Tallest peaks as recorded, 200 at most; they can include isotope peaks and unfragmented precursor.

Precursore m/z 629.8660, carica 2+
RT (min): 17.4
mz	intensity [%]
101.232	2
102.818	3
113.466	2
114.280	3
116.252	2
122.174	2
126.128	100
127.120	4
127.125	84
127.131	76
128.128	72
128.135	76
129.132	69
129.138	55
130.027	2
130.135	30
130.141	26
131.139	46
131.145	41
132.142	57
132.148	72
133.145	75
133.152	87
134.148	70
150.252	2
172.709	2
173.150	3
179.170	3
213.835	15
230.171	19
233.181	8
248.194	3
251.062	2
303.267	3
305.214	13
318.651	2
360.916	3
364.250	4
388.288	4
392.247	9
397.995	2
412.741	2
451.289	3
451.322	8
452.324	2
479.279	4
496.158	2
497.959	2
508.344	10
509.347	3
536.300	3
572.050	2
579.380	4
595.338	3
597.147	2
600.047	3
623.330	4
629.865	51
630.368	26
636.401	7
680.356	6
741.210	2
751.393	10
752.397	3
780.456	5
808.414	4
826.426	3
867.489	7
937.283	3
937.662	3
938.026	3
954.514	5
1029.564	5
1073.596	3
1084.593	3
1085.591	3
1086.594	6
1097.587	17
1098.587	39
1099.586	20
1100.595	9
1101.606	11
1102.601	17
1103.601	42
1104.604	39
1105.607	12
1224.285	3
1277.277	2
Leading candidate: [+304.2071]-SSGSGAGK[+304.2071]
How sure: confident
Chemical formula: C40[13C]14H93N11[15N]4O18
Monoisotopic mass: 1257.7174 Da
Intensity explained: 78%
Cleavages seen: 7 of 7
Neutral mass: 1257.717 Da
Stretches of unproven order: none
Annotation: 126.13 reporter; 133.15 reporter; 127.13 reporter; 127.13 reporter; 128.14 reporter; 133.15 reporter; 132.15 reporter; 128.13 reporter; 134.15 reporter; 129.13 reporter; 132.14 reporter; 129.14 reporter; 629.87 p^2; 131.14 reporter; 131.15 reporter; 130.14 reporter; 630.37 p^2+i; 130.14 reporter; 305.21 intact tag; 508.34 y2; 751.39 b6; 392.25 b1; 451.32 y1; 636.40 y4; 867.49 y7; 680.36 b5; 780.46 y6; 808.41 b7; 623.33 b4; 127.12 reporter; 579.38 y3; 364.25 a1; 479.28 b2; 536.30 b3; 509.35 y2+i; 595.34 a4; 451.29 a2; 752.40 b6+i; 452.32 y1+i

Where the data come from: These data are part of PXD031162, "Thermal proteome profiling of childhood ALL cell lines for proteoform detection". Sample origin: Homo sapiens. Conditions of this sample: material: cells; health: childhood B cell precursor acute lymphoblastic leukemia; extract: soluble protein after heat treatment; fraction: 57. The digesting enzyme was trypsin. Spectra from Q Exactive HF, fragmentation method HCD.